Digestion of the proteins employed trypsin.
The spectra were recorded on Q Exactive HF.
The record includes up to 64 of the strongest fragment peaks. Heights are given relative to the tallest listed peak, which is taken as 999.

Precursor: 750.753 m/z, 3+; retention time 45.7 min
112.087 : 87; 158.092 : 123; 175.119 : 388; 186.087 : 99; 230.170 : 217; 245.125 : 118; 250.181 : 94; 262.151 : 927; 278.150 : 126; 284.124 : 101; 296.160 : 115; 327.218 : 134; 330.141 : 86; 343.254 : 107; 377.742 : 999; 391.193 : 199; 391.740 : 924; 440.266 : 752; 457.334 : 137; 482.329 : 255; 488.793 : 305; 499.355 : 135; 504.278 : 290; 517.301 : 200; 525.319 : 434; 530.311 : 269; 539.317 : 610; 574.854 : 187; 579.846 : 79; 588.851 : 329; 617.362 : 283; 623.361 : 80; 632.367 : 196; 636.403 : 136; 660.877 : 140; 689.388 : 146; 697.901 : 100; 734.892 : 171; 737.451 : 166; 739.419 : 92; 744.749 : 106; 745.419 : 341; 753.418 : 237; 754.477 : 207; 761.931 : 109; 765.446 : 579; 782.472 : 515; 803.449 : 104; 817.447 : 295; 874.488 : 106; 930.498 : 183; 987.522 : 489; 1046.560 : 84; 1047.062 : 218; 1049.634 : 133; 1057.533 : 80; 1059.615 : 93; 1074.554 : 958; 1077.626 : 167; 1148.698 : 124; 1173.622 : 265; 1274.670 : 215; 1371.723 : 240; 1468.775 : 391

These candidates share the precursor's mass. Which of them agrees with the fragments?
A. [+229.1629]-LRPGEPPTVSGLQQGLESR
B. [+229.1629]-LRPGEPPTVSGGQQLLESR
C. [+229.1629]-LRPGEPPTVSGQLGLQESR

B fits best. Count of matched b and y ions: 25 for A, 30 for B and 24 for C.

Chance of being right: 0.99
Annotated peaks:
| m/z | ion |
|---|---|
| 175.119 | y1 |
| 262.151 | y2 |
| 391.193 | y3 |
| 504.278 | y4 |
| 617.362 | y5 |
| 745.419 | y6 |
| 930.498 | y8 |
| 987.522 | y9 |
| 1074.554 | y10 |
| 1173.622 | y11 |
| 1274.670 | y12 |
| 1371.723 | y13 |
| 1468.775 | y14 |
| 734.892 | y14^2 |
| 343.254 | b1 |
| 499.355 | b2 |
| 250.181 | b2^2 |
| 327.218 | b4^2 |
| 782.472 | b5 |
| 391.740 | b5^2 |
| 440.266 | b6^2 |
| 488.793 | b7^2 |
| 1077.626 | b8 |
| 539.317 | b8^2 |
| 588.851 | b9^2 |
| 632.367 | b10^2 |
| 660.877 | b11^2 |
| 689.388 | b12^2 |
| 753.418 | b13^2 |
| 817.447 | b14^2 |
| 158.092 | y1-NH3 |
| 245.125 | y2-NH3 |
| 1057.533 | y10-NH3 |
| 482.329 | b2-NH3 |
| 636.403 | b4-NH3 |
| 765.446 | b5-NH3 |
| 1059.615 | b8-H2O |
| 530.311 | b8-H2O^2 |
| 579.846 | b9-H2O^2 |
| 623.361 | b10-H2O^2 |
| 754.477 | a5 |
| 1049.634 | a8 |
| 744.749 | parent-H2O^3 |
| 186.087 | internal GQ |
| 278.150 | internal PPT-H2O |
| 284.124 | internal PGE |
| 296.160 | internal PPT |
| 330.141 | internal SGGQ |
| 112.087 | imm R-NH3 |
| 230.170 | intact tag |